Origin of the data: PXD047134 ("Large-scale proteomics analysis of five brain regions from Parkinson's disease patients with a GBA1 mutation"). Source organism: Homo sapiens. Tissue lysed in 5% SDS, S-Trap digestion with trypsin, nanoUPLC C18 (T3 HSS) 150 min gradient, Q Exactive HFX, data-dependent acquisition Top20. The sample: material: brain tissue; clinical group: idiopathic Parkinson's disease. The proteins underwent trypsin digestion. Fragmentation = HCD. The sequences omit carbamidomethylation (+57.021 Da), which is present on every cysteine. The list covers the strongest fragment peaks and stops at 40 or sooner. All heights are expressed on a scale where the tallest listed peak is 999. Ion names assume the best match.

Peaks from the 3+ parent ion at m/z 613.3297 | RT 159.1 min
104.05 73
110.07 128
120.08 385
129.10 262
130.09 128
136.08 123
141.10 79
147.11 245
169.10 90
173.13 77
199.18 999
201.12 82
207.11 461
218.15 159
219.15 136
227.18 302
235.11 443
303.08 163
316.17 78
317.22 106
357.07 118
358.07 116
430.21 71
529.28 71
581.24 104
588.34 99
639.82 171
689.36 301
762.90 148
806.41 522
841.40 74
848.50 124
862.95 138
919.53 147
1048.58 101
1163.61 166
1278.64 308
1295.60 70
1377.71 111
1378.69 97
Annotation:
147.11	y(1) +K
218.15	y(2) +A
317.22	y(3) +V
588.34	y(5) +RD
848.50	y(7) +FI
919.53	y(8) +A
1048.58	y(9) +E
1163.61	y(10) +D
1278.64	y(11) +D
639.82	y(11)++
1377.71	y(12) +V
689.36	y(12)++
762.90	y(13)++ +F
806.41	y(14)++ +S
862.95	y(15)++ +L
227.18	b(2) +LL
129.10	y(1)-H2O
130.09	y(1)-NH3
201.12	y(2)-NH3
199.18	a(2)
207.11	internal-SF-CO
235.11	internal-SF
120.08	imm(F)
Matches: {"LLSFVDDEAFIRDVAK": 0.99}
Modified residues: none | Theoretical neutral mass: 1836.9622 Da | Precursor error: +2.8 ppm | Explained intensity: 78% | Cleavages seen: 13 of 15 | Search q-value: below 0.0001 | Protein: Glycogen phosphorylase, muscle form (PYGM, P11217) | Position in protein: 522-537 | Species: Homo sapiens